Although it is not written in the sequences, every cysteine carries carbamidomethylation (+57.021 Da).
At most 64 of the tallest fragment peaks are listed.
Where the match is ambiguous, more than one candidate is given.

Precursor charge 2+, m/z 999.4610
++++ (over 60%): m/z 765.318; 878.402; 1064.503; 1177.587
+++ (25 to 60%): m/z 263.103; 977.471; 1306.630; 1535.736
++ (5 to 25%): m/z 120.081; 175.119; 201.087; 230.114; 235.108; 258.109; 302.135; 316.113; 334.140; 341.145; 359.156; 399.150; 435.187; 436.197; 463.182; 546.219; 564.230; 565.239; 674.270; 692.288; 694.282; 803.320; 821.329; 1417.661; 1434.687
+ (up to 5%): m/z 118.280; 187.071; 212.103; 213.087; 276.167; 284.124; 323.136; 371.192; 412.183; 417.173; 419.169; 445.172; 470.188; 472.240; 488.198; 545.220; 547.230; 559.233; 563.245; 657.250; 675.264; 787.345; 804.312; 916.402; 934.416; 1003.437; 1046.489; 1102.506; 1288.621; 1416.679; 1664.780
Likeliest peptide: FDAETQELSVIAEECTR
Certainty: very high, 99%
Calculated mass: 1996.9048 Da
Precursor mass error: +1.3 ppm
Intensity explained: 93%
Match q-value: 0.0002
Precursor neutral mass: 1996.907 Da
Peaks accounted for:
- 175.119: y1
- 276.167: y2
- 436.197: y3
- 565.239: y4
- 694.282: y5
- 765.318: y6
- 878.402: y7
- 977.471: y8
- 1064.503: y9
- 1177.587: y10
- 1306.630: y11
- 1434.687: y12
- 1535.736: y13
- 1664.780: y14
- 263.103: b2
- 334.140: b3
- 463.182: b4
- 564.230: b5
- 692.288: b6
- 821.329: b7
- 934.416: b8
- 419.169: y3-NH3
- 547.230: y4-H2O
- 1046.489: y9-H2O
- 1288.621: y11-H2O
- 1417.661: y12-NH3
- 445.172: b4-H2O
- 546.219: b5-H2O
- 675.264: b6-NH3
- 803.320: b7-H2O
- 804.312: b7-NH3
- 916.402: b8-H2O
- 1003.437: b9-H2O
- 1102.506: b10-H2O
- 235.108: a2
- 435.187: a4
- 187.071: int. DA
- 201.087: int. AE
- 212.103: int. TQ-H2O
- 230.114: int. TQ
- 258.109: int. QE
- 284.124: int. AET-H2O
- 302.135: int. AET
- 316.113: int. DAE
- 341.145: int. ETQ-H2O
- 359.156: int. ETQ
- 371.192: int. QEL
- 472.240: int. TQEL
- 488.198: int. ETQE
- 120.081: Imm-F

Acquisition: The sample was digested using trypsin. The fragmentation method was HCD, and the measurements were made on Orbitrap Exploris 480.